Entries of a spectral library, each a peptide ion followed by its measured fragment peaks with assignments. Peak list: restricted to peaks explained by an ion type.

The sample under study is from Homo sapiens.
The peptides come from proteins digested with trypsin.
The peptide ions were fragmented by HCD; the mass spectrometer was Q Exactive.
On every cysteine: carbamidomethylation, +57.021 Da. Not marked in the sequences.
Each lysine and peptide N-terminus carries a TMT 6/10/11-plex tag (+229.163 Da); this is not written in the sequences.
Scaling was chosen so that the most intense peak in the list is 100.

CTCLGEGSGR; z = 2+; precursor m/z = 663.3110
[133.04, 8.0] [imm C(cam)]
[158.09, 45.0] [y1-NH3]
[175.12, 32.1] [y1]
[187.07, 7.4] [int(GE)]
[215.11, 12.7] [y2-NH3]
[230.17, 74.6] [whole tag]
[359.17, 13.9] [y4-NH3]
[362.20, 38.6] [a1]
[376.19, 100.0] [y4]
[390.20, 20.0] [b1]
[491.25, 16.0] [b2]
[562.26, 13.3] [y6]
[651.28, 51.2] [b3]
[764.36, 45.5] [b4]
[821.38, 13.3] [b5]
[936.42, 19.9] [y9]
[950.43, 36.3] [b6]
[1007.45, 20.2] [b7]
[1151.49, 16.1] [b9]
How sure: 99%